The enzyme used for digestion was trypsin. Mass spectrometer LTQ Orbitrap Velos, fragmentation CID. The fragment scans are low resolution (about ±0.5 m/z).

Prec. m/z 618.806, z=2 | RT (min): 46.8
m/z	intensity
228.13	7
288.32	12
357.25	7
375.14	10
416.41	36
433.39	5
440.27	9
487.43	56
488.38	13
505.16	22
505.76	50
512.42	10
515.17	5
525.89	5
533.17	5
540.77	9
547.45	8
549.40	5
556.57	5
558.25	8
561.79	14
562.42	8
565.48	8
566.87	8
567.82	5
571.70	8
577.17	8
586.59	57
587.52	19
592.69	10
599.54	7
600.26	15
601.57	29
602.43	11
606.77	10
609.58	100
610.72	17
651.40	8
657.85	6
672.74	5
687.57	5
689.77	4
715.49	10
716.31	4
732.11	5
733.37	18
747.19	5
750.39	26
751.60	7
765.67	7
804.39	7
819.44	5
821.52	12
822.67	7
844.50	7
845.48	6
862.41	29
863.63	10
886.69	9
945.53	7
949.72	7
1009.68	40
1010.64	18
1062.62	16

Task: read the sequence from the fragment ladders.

The uncharged mass of the precursor at m/z 618.806 (2+) is 1235.597 Da.

y series, C-terminal residue first, counted from water plus a proton (19.018):
y2 288.32: +269.30 = a gap that fits L/I + R (order open)
y3 416.41: +128.09 = K/Q
y4 487.43: +71.02 = A
y5 586.59: +99.16 = V
y7 862.41: +275.82 = a gap that fits E + F, or E + M(+15.99), or L/I + Y (order open)
y8 1009.68: +147.27 = tentatively F, or M(+15.99)
Taking the last y ion from MH+ leaves 226.92 = a gap that fits A + R, or K/Q + V, or L/I + N (order open)

b ladder, starting at 1.007 for a proton, read from the N-terminus:
b2 228.13: +227.12 = a gap that fits A + R, or K/Q + V, or L/I + N (order open)
b3 375.14: +147.01 = tentatively F, or M(+15.99)
b5 651.40: +276.26 = a gap that fits E + F, or E + M(+15.99), or L/I + Y (order open)
b6 750.39: +98.99 = V
b7 821.52: +71.13 = A
b8 949.72: +128.20 = K/Q
b9 1062.62: +112.90 = L/I
Subtract the last b ion from the whole peptide (MH+, less water): 155.97 = R

That gives [227.12 Da][147.01 Da][276.26 Da]VA(K/Q)LR; these steps do not settle the rest. Mass does not tell L from I, so L stands for either.

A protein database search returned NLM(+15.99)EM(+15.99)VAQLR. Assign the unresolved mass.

NL weighs 227.127, for the gap of 227.12.
M(+15.99) weighs 147.035, for the gap of 147.01.
EM(+15.99) weighs 276.078, for the gap of 276.26.
Calculated mass 1235.600 Da; observed 1235.597 Da.

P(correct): 99%
Peaks accounted for:
b2+ 228.13
y2+ 288.32
b3-H2O+ 357.25
b3+ 375.14
y3+ 416.41
y4+ 487.43
y4+ 13C 488.38
y5+ 586.59
y5+ 13C 587.52
parent-H2O++ 609.58
b5+ 651.40
y6+ or b6-NH3+ 733.37
b6+ 750.39
b7-NH3+ 804.39
b7+ 821.52
b7+ 13C 822.67
y7-H2O+ 844.50
y7+ 862.41
b8+ 949.72
y8+ 1009.68
y8+ 13C 1010.64
b9+ 1062.62